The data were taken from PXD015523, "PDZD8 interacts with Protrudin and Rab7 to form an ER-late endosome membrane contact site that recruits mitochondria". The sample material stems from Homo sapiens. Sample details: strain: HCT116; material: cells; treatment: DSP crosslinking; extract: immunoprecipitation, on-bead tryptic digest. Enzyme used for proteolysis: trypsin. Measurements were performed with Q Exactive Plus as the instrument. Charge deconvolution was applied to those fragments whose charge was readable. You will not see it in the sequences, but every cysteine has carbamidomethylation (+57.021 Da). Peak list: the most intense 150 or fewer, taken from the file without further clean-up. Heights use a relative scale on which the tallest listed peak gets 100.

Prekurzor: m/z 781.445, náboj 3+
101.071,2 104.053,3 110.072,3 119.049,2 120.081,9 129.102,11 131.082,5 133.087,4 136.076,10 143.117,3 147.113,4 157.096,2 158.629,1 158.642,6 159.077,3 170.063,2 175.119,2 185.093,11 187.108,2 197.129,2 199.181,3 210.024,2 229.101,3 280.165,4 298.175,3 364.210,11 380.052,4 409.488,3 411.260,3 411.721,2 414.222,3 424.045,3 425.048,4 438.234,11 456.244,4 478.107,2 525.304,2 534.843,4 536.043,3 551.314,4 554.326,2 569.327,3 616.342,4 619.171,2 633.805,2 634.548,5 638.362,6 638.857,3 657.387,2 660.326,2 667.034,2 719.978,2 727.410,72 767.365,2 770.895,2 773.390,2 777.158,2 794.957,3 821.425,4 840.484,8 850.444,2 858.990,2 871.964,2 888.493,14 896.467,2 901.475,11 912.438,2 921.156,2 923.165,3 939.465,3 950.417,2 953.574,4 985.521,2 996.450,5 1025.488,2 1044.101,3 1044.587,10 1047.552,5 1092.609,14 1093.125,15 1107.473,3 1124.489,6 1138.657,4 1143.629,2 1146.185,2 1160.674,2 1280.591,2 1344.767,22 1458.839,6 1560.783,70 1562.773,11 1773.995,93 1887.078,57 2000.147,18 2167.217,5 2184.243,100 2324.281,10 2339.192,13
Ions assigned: 101.071 (Imm-Q), 110.072 (Imm-H), 131.082 (a2), 157.096 (internal PS-CO), 159.077 (b2), 175.119 (y1), 185.093 (internal PS), 197.129 (internal PV), 280.165 (internal PSL-H2O), 298.175 (internal PSL), 364.210 (y7 2+), 411.260 (internal PSLL), 438.234 (b5-H2O), 456.244 (b5), 551.314 (b6-H2O), 569.327 (b6), 638.362 (y12 2+), 638.857 (y12 2+ 13C), 727.410 (y7), 794.957 (y15 2+), 840.484 (y8), 858.990 (y16 2+), 953.574 (y9), 1044.101 (y20 2+), 1138.657 (y11), 1773.995 (y17), 1887.078 (y18), 2000.147 (y19), 2167.217 (y21-NH3), 2184.243 (y21)
Matches:
  GTPSLLGQSLLHGQLIPTTGPVR (confidence 0.99)
Modified residues: none | Explained intensity: 55% | Cleavages seen: 13 of 22 | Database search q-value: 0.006 | From protein: E3 ubiquitin-protein ligase RBBP6 (RBBP6, Q7Z6E9) | Protein's organism: Homo sapiens | Observed mass: 2341.313 Da | Residues the ladder does not order: G1-T2, S9-L11, G13-Q14, P17-V22